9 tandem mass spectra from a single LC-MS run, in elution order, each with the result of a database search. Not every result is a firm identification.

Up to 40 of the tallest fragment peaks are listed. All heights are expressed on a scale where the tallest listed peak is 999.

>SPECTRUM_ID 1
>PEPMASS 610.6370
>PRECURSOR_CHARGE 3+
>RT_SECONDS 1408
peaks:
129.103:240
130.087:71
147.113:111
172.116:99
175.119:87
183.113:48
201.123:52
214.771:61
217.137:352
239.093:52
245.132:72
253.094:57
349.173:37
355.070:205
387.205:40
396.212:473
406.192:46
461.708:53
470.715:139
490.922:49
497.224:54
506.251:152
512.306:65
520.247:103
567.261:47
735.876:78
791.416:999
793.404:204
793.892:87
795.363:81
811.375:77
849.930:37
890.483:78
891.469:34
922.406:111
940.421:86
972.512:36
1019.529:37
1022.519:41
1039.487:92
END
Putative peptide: MLDHEGKEVPGNRGYK [0.99]
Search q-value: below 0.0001
Ions assigned: 147.11 = y1, 791.42 = y7, 396.21 = y7²⁺, 890.48 = y8, 1019.53 = y9, 735.88 = y13²⁺, 490.92 = y13³⁺, 849.93 = y15²⁺, 245.13 = b2, 497.22 = b4, 811.38 = b7, 406.19 = b7²⁺, 940.42 = b8, 470.72 = b8²⁺, 1039.49 = b9, 520.25 = b9²⁺, 129.10 = y1-H2O, 130.09 = y1-NH3, 922.41 = b8-H2O, 461.71 = b8-H2O²⁺, 217.14 = a2, 253.09 = internal DH

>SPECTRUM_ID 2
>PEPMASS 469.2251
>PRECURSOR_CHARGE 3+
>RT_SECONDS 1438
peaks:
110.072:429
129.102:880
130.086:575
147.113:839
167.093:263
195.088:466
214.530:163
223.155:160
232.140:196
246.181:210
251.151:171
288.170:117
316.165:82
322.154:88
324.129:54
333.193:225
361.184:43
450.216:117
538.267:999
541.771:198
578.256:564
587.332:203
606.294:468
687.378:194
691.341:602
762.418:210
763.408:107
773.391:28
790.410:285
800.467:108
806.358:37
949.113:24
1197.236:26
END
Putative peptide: GHEYRSPAFEGR [0.90]
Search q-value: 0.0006
Ions assigned: 232.14 = y2, 361.18 = y3, 541.77 = y9²⁺, 606.29 = y10²⁺, 450.22 = y11³⁺, 195.09 = b2, 324.13 = b3, 322.15 = b5²⁺, 167.09 = a2, 316.17 = internal PAF, 110.07 = H immonium

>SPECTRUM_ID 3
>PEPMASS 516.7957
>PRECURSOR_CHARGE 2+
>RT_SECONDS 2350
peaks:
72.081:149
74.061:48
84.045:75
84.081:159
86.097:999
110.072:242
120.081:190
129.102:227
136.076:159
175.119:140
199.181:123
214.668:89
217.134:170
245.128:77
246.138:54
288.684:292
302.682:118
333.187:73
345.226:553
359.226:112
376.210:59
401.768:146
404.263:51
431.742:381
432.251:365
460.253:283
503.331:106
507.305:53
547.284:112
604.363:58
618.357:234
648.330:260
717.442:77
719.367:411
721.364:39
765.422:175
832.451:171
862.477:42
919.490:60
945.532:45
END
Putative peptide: LGPFDVTRK [0.99]
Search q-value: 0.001
Ions assigned: 404.26 = y3, 503.33 = y4, 618.36 = y5, 765.42 = y6, 862.48 = y7, 431.74 = y7²⁺, 919.49 = y8, 460.25 = y8²⁺, 129.10 = y1-H2O, 72.08 = V immonium, 74.06 = T immonium, 84.08 = K-NH3 immonium, 86.10 = L/I immonium, 120.08 = F immonium
Likely interfering peptide: HGKAPILIATDVASR [z=3] - 175.12 = y1, 333.19 = y3, 547.28 = y5, 648.33 = y6, 717.44 = b7, 719.37 = y7, 832.45 = y8, 945.53 = y9

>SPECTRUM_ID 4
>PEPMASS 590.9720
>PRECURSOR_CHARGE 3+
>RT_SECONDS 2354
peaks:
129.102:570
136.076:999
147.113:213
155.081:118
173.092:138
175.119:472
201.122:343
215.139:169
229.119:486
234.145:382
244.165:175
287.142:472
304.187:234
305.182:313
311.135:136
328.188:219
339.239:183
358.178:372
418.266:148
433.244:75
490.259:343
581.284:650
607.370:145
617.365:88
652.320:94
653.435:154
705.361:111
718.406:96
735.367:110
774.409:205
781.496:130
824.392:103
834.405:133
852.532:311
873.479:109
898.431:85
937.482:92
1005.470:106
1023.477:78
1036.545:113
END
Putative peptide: YGGETKVYVGNLGTGAGK [0.90]
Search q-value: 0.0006
Ions assigned: 147.11 = y1, 433.24 = y5, 490.26 = y6, 774.41 = y9, 873.48 = y10, 1036.55 = y11, 735.37 = b7, 898.43 = b8, 129.10 = y1-H2O, 136.08 = Y immonium
Likely interfering peptide: DLVAQAPLKPK [z=2] - 229.12 = b2, 244.17 = y2, 328.19 = b3, 653.44 = y6, 781.50 = y7, 852.53 = y8

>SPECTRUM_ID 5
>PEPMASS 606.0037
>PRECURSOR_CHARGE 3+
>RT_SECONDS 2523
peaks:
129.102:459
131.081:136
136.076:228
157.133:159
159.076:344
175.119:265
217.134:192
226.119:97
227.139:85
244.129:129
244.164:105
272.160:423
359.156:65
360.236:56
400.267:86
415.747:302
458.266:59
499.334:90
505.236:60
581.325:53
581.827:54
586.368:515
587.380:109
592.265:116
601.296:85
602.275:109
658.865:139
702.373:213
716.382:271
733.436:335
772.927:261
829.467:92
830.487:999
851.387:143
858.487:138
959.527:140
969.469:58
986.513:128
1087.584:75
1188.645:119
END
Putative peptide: TGLIDKTQEPFSVRPK [0.99]
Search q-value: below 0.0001
Ions assigned: 244.16 = y2, 400.27 = y3, 499.33 = y4, 586.37 = y5, 733.44 = y6, 830.49 = y7, 415.75 = y7²⁺, 959.53 = y8, 1087.58 = y9, 1188.65 = y10, 658.87 = y11²⁺, 716.38 = y12²⁺, 772.93 = y13²⁺, 829.47 = y14²⁺, 159.08 = b2, 272.16 = b3, 986.51 = b9, 129.10 = y1-H2O, 227.14 = y2-NH3, 131.08 = a2, 244.13 = internal DK, 359.16 = internal TQE

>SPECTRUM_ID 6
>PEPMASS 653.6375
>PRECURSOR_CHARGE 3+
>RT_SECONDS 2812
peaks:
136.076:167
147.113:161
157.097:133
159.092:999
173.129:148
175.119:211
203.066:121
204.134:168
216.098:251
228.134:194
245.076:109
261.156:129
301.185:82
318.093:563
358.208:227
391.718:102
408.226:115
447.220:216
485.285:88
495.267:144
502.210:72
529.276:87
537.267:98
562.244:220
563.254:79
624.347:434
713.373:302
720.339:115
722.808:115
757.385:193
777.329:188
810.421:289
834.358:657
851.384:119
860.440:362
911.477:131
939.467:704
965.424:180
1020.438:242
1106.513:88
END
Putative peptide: VVRGPDWEWGSQDGGEGK [0.99]
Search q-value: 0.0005
Ions assigned: 147.11 = y1, 204.13 = y2, 447.22 = y5, 562.24 = y6, 777.33 = y8, 834.36 = y9, 1020.44 = y10, 624.35 = b6, 810.42 = b7, 939.47 = b8, 502.21 = y10-NH3²⁺, 911.48 = a8, 216.10 = internal SQ, 159.09 = W immonium

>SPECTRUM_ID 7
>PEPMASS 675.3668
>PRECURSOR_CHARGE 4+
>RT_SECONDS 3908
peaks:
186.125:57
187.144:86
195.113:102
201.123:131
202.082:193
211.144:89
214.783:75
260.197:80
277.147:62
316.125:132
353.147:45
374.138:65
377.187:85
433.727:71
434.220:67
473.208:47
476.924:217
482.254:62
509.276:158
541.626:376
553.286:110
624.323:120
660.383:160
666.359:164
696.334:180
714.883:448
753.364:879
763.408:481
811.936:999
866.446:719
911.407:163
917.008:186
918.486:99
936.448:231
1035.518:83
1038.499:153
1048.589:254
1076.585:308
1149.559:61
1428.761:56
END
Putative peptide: RNPNAAELPLPPPPSFPTIGAETRR [0.90]
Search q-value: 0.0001
Ions assigned: 666.36 = y12²⁺, 1428.76 = y13, 714.88 = y13²⁺, 476.92 = y13³⁺, 763.41 = y14²⁺, 509.28 = y14³⁺, 811.94 = y15²⁺, 541.63 = y15³⁺, 917.01 = y17²⁺, 482.25 = b4, 553.29 = b5, 277.15 = b5²⁺, 624.32 = b6, 753.36 = b7, 377.19 = b7²⁺, 866.45 = b8, 433.73 = b8²⁺, 1076.59 = b10, 1048.59 = a10, 195.11 = internal PP, 211.14 = internal LP

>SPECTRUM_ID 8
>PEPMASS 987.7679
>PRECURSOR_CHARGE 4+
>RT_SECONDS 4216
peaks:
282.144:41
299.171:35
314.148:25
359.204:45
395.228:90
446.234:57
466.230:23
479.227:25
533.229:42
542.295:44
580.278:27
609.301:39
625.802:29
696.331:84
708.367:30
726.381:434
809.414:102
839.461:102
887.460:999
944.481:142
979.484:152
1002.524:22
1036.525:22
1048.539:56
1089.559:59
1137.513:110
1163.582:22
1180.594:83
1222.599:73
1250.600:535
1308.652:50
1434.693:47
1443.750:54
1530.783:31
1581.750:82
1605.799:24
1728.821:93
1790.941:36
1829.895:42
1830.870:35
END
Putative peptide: QAVVQTTPPRDLAATQISPSPPSPSIQGQSVLSYSPSR [0.90]
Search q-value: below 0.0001
Ions assigned: 359.20 = y3, 446.23 = y4, 609.30 = y5, 696.33 = y6, 809.41 = y7, 1180.59 = y11, 1308.65 = y12, 299.17 = b3, 282.14 = b3-NH3
Likely interfering peptide: SDSRSPGSISYLPSFFTK [z=2] - 395.23 = y3, 533.23 = b5, 542.30 = y4, 726.38 = y6, 839.46 = y7, 1002.52 = y8, 1089.56 = y9, 1137.51 = b11, 1250.60 = b12, 1434.69 = b14, 1443.75 = y13, 1530.78 = y14, 1581.75 = b15, 1728.82 = b16

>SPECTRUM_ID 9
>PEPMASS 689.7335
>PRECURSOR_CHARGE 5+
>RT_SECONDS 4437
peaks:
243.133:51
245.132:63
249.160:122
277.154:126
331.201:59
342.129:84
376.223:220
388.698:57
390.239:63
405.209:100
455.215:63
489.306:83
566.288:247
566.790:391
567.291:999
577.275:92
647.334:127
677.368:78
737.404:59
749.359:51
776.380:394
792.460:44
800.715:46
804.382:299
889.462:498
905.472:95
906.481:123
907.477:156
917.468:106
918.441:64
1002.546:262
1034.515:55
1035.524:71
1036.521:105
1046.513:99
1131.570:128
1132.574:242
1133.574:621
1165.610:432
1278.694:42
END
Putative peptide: SERSSSGLLEWDSKSDALETLGFLNHYQM[+15.9949]K [0.60]; or something else [0.40]
Ions assigned: 577.28 = y9²⁺, 804.38 = b8, 917.47 = b9, 1046.51 = b10
Likely interfering peptide: IMPEDIIINCSK [z=2] - 245.13 = b2, 677.37 = y6, 905.47 = y8, 1034.52 = y9, 1131.57 = y10

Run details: Organism of origin: Mus musculus. Conditions of this sample: material: nuclear extract; extract: GFP-trap immunoprecipitate. The proteins underwent trypsin digestion. The measurements used Q Exactive HF-X as the mass spectrometer and HCD for fragmentation.